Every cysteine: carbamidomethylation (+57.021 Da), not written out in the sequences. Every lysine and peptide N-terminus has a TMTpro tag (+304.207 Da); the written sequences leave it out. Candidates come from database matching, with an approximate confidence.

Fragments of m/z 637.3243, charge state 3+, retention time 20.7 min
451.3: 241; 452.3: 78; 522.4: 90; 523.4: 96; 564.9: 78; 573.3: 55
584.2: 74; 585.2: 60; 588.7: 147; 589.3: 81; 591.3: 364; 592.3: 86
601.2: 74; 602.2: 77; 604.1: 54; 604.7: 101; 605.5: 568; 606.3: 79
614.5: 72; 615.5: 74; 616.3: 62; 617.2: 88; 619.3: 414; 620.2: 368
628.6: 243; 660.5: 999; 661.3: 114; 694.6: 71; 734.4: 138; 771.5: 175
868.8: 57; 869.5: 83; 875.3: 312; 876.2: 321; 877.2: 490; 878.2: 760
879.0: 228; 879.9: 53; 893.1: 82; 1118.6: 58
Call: GGGDSGGGGGGRPNPGPPR, 90%
Formula: C71[13C]7H125N27[15N]2O27
Error: +1.9 ppm
Backbone bonds with an ion: 7 of 18
From protein: APC membrane recruitment protein 2 (AMER2, Q8N7J2)
Species: Homo sapiens
Observed mass: 1908.951 Da
Stretches of unproven order: G1-D4, G8-R12, P13-N14, P15-G16
What each peak is: 523.4 [y5], 573.3 [b4-H2O], 589.3 [b12^2], 591.3 [b4], 592.3 [b4 isotope], 617.2 [y14^2], 619.3 [y6-H2O], 660.5 [y15^2], 694.6 [b14^2], 734.4 [y7], 771.5 [b16^2], 868.8 [b18^2], 1118.6 [y12]

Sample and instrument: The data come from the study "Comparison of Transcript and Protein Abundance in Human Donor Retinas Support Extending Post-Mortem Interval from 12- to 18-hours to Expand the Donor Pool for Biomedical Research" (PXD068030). Sample species: Homo sapiens. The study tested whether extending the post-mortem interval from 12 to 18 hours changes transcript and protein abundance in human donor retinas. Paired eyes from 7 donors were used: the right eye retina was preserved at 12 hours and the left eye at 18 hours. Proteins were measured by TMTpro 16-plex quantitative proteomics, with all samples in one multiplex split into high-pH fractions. Retina punches were lysed in SDS/TEAB by bead beating and sonication, then S-Trap trypsin digested and TMTpro 16-plex labelled. The mixture was split into 20 online high-pH fractions, then run on low-pH 140-min RP LC on an Orbitrap Eclipse with SPS-MS3. Sample conditions: material: retina (macular punch inferior to fovea); mixed in multiplex: post-mortem interval 12 h and 18 h, 7 donors; fraction: high pH fraction 17% acetonitrile. The proteins were cleaved with trypsin. Run on Orbitrap Eclipse, fragmented with CID. Fragment tolerance: 0.5 m/z.